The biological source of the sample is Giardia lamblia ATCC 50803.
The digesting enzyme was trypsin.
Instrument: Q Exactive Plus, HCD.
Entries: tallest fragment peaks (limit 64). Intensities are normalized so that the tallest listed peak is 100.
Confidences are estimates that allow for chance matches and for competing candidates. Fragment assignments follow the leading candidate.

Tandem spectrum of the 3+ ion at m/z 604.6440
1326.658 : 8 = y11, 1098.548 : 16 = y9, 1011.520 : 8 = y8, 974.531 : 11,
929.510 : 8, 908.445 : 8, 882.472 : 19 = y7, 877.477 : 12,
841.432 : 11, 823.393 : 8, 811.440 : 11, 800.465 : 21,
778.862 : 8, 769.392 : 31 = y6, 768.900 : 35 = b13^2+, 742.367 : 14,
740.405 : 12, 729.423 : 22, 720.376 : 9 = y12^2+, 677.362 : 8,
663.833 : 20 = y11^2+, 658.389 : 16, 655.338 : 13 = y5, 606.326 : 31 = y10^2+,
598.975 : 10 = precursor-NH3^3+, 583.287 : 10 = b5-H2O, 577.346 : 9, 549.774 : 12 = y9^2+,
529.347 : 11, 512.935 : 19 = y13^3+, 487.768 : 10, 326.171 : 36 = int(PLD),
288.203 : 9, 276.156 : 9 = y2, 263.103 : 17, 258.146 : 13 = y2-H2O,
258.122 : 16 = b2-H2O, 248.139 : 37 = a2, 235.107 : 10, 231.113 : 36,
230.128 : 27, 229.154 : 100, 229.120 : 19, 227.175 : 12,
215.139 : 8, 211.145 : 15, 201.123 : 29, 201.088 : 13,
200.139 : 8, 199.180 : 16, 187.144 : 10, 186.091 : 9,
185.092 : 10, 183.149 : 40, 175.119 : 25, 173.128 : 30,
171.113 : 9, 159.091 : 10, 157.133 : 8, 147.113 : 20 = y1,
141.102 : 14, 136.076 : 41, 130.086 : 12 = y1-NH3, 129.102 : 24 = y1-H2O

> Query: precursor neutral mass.
By the relation M = (m/z − 1.00728) × 3, M is 1810.910 Da.

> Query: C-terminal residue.
Lysine, written K.

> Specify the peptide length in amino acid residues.
It has 15 residues.

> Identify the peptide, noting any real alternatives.
#1 QFPLDLSELNHLEEK [0.99]